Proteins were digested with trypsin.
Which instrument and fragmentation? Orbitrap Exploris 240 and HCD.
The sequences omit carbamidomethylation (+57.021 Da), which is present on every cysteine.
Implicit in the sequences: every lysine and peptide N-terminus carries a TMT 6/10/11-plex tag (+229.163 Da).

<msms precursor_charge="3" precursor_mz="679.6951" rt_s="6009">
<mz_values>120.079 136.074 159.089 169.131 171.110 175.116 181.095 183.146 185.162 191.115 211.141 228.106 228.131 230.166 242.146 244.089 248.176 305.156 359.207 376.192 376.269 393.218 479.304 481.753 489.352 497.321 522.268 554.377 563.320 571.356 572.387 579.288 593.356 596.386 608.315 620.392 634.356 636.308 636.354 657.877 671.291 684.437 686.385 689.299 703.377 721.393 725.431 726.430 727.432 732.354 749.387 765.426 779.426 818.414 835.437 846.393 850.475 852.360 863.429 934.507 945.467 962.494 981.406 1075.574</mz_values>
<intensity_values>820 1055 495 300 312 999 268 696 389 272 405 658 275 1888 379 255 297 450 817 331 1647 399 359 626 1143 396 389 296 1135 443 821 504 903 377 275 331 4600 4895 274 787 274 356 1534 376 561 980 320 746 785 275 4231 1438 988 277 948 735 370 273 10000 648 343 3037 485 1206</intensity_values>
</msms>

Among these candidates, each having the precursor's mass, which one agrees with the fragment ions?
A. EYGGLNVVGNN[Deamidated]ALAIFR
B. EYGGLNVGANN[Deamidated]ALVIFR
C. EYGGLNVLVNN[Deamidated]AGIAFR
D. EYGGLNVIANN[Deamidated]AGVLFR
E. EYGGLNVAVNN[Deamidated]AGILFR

(C)
Matched b and y fragment ions: 6 for A, 6 for B, 13 for C, 8 for D and 6 for E.

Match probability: 95%
Labelled peaks: 175.116 = y1, 393.218 = y3, 563.320 = y5, 634.356 = y6, 749.387 = y7, 863.429 = y8, 962.494 = y9, 481.753 = y9^2+, 1075.574 = y10, 359.207 = b1, 522.268 = b2, 579.288 = b3, 636.308 = b4, 305.156 = y2-NH3, 376.192 = y3-NH3, 732.354 = y7-NH3, 945.467 = y9-NH3, 608.315 = a4, 171.110 = int. GL, 228.131 = int. LN, 242.146 = int. AGI, 244.089 = int. N[Deamidated]AG, 120.079 = F immonium, 136.074 = Y immonium, 230.166 = tag ion